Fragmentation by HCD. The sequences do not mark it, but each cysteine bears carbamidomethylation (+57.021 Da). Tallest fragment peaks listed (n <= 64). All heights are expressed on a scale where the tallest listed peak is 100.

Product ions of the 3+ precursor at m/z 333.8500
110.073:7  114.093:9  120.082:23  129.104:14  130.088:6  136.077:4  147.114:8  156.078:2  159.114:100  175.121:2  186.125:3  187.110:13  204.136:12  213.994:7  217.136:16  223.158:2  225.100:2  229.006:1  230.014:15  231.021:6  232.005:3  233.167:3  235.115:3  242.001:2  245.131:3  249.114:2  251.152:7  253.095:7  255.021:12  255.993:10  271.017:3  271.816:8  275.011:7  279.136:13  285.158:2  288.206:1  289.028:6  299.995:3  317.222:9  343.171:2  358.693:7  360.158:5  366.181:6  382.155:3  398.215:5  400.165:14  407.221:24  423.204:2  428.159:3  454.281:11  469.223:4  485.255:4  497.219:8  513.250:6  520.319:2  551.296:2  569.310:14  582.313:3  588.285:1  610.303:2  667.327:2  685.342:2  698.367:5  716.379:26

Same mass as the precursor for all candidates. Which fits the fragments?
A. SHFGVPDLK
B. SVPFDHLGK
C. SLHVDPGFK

(B)
Looking at matched b and y ions, we get 2 for A, 11 for B and 1 for C.

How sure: 0.99
Explained peaks: imm. H = 110.07, imm. F = 120.08, y1-H2O = 129.10, y1-NH3 = 130.09, y1 = 147.11, y3^2 = 159.11, y2-H2O = 186.13, b2 = 187.11, y2 = 204.14, int(PF-CO) = 217.14, int(HL-CO) = 223.16, int(DH-CO) = 225.10, int(PF) = 245.13, int(HL) = 251.15, int(DH) = 253.10, y7^3 = 271.82, y5^2 = 285.16, y3 = 317.22, y6^2 = 358.69, int(PFD) = 360.16, int(DHL) = 366.18, y7-H2O^2 = 398.22, int(FDH) = 400.17, y7^2 = 407.22, int(DHLG) = 423.20, y4 = 454.28, int(PFDH) = 497.22, int(FDHL) = 513.25, y5-H2O = 551.30, y5 = 569.31, int(PFDHL) = 610.30, int(PFDHLG) = 667.33, y6-H2O = 698.37, y6 = 716.38